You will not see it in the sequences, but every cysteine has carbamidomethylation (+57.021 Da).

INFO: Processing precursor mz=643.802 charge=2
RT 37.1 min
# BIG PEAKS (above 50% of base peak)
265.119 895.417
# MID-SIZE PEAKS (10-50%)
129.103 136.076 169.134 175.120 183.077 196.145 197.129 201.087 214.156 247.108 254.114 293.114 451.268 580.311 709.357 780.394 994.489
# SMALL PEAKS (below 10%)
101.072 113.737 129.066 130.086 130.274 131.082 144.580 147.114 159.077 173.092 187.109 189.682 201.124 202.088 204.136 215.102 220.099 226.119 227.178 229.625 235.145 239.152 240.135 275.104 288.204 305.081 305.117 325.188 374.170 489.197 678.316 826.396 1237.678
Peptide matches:
1. EYVDAEEYIR, probability 99%
Chemical formula: C57H83N13O21
Calculated mass: 1285.5826 Da
Explained intensity: 62%
Bond coverage: 8 of 9
Protein's organism: Sordaria macrospora
Labelled peaks: 265.119: a2, 895.417: y7, 780.394: y6, 136.076: Y immonium, 994.489: y8, 709.357: y5, 175.120: y1, 293.114: b2, 580.311: y4, 183.077: internal AE-H2O, 201.087: internal AE, 451.268: y3, 374.170: b3-H2O, 489.197: b4-H2O, 275.104: b2-H2O, 187.109: internal VD-CO, 288.204: y2, 215.102: internal VD, 173.092: internal AE-CO

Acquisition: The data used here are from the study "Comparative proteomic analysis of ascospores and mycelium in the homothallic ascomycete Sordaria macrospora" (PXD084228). Sample origin: Sordaria macrospora. Experimental condition: genotype: wild type; medium: SWG medium. Protease used: trypsin. Acquired on Q Exactive HF with HCD.